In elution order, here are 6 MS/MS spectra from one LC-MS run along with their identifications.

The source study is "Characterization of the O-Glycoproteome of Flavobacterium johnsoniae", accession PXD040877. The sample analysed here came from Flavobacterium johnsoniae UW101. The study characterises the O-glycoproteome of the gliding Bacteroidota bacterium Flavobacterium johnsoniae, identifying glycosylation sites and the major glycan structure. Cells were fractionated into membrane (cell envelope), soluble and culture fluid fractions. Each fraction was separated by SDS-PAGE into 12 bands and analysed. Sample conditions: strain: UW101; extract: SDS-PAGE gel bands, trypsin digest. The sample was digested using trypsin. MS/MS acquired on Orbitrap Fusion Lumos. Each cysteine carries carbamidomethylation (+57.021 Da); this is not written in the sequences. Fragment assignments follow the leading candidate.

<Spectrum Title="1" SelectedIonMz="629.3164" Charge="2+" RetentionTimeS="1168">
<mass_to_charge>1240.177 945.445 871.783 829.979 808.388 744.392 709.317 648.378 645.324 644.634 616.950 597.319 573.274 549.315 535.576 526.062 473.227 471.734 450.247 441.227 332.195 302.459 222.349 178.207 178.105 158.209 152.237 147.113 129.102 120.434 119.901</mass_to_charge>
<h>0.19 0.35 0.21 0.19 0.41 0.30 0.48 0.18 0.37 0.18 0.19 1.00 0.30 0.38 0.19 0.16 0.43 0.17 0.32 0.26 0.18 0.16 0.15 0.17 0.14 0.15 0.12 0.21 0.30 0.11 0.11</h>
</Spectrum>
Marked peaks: y1 (147.11), y6 (709.32), y7 (808.39), y8 (945.45), y8 2+ (473.23), b5 (450.25), b6 (549.32), b7 (648.38), y1-H2O (129.10), y6-CH4SO (645.32), y7-CH4SO (744.39), y8-CH4SO 2+ (441.23), p-CH4SO 2+ (597.32)
Sequence: LGAAHVVNSM[Oxidation]DK
P(correct): 0.90
Chemical formula: C52H88N16O18S
Calculated monoisotopic mass: 1256.6183 Da
Protein: alcohol dehydrogenase (Fjoh_4167, A5FC99)

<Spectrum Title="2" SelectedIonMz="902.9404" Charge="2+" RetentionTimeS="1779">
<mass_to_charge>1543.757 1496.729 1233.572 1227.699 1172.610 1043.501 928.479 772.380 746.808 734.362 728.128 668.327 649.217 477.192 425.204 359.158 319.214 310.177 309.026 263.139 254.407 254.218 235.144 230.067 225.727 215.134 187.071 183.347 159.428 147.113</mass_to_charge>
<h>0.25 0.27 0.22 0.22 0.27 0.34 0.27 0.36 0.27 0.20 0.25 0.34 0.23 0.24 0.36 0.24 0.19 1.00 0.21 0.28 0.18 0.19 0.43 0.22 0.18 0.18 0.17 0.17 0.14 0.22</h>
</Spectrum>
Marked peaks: y1 (147.11), y2 (310.18), y3 (425.20), y6 (668.33), y8 (928.48), y9 (1043.50), b2 (263.14), y13-H2O 2+ (734.36), a2 (235.14), int(GE) (187.07), int(SGVD) (359.16)
Sequence: VYGEGQKDFISGVDYK
P(correct): 0.90
Chemical formula: C82H121N19O27
Calculated monoisotopic mass: 1803.8679 Da
Protein: Uncharacterized protein (Fjoh_0601, A5FMD1)

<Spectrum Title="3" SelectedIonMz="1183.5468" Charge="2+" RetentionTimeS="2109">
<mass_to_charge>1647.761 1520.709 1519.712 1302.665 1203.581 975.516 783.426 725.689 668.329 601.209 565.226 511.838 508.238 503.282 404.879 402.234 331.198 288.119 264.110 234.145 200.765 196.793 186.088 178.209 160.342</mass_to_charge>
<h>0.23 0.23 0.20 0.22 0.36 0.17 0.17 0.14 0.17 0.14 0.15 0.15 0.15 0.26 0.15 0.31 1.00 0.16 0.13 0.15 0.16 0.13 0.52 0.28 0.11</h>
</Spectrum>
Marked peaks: y2 (234.15), y3 (331.20), y4 (402.23), y5 (503.28), y12 (1203.58), y13 (1302.67), y15 (1519.71), y16 (1647.76), b2 (186.09), int(SAE) (288.12), y15 isotope (1520.71)
Sequence: ANVSAEFQGCVNDATGEITAPSK
P(correct): 0.90
Chemical formula: C98H156N28O38S
Calculated monoisotopic mass: 2365.0856 Da
Protein: Beta-1,3-glucanase-like protein Glycoside hydrolase family 64 (Fjoh_4176, A5FC90)

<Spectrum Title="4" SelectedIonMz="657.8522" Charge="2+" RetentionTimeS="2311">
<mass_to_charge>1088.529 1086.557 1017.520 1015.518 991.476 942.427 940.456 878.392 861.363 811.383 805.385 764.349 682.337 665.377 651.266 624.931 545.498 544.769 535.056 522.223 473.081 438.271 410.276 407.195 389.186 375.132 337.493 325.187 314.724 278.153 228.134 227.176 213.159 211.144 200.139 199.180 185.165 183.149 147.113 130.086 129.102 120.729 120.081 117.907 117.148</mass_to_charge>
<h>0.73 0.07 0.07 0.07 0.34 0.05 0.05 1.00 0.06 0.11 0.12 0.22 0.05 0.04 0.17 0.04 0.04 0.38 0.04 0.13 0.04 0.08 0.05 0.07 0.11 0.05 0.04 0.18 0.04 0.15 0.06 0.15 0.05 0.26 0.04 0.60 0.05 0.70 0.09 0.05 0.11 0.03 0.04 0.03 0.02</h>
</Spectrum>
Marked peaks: y1 (147.11), y2 (278.15), y3 (407.20), y4 (522.22), y5 (651.27), y6 (764.35), y7 (878.39), y8 (991.48), y9 (1088.53), y9 2+ (544.77), b2 (227.18), y1-H2O (129.10), y1-NH3 (130.09), y3-H2O (389.19), y7-NH3 (861.36), a2 (199.18), int(IP-CO) (183.15), int(IN-CO) (200.14), int(IP) (211.14), int(IN) (228.13), int(PIN) (325.19), int(IPIN) (438.27), int(PINIED) (682.34)
Sequence: LIPINIEDEMK
P(correct): 0.99
Chemical formula: C58H99N13O19S
Calculated monoisotopic mass: 1313.6901 Da
Protein: DNA gyrase subunit A (gyrA, A5FGR8)

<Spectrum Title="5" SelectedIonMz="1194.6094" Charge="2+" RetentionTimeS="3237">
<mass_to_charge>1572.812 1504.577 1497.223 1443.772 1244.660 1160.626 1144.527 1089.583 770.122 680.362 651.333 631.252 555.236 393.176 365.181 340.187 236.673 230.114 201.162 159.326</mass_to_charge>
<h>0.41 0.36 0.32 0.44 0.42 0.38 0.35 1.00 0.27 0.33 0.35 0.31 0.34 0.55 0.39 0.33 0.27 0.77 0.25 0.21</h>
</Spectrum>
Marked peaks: y5 (651.33), y9 (1089.58), y10 (1160.63), b3 (230.11), b4 (393.18), y13-CH4SO (1443.77), y14-CH4SO (1572.81), a4 (365.18), int(PEL) (340.19)
Sequence: TGAYIFVESIM[Oxidation]APELVDEFLK
P(correct): 0.90
Chemical formula: C111H170N22O34S
Calculated monoisotopic mass: 2387.1971 Da
Protein: DUF4295 domain-containing protein (Fjoh_4981, A5F9Y9)

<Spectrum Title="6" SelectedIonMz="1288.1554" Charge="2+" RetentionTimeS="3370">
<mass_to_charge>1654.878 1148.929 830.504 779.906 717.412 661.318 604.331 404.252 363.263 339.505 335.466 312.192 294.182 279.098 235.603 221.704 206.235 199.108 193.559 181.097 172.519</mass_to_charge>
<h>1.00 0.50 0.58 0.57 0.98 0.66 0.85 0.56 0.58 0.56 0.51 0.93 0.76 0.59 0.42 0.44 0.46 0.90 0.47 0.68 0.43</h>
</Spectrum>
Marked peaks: y4 (404.25), y6 (604.33), y7 (717.41), y8 (830.50), y15 (1654.88), b2 (279.10), b6 (661.32), int(PTL-H2O) (294.18), int(PTL) (312.19)
Sequence: YDAPTLIM[Oxidation]SYAEVQFLLAEASVK
P(correct): 0.90
Chemical formula: C118H183N25O37S
Calculated monoisotopic mass: 2574.2927 Da
Protein: RagB/SusD domain protein (Fjoh_2712, A5FGD1)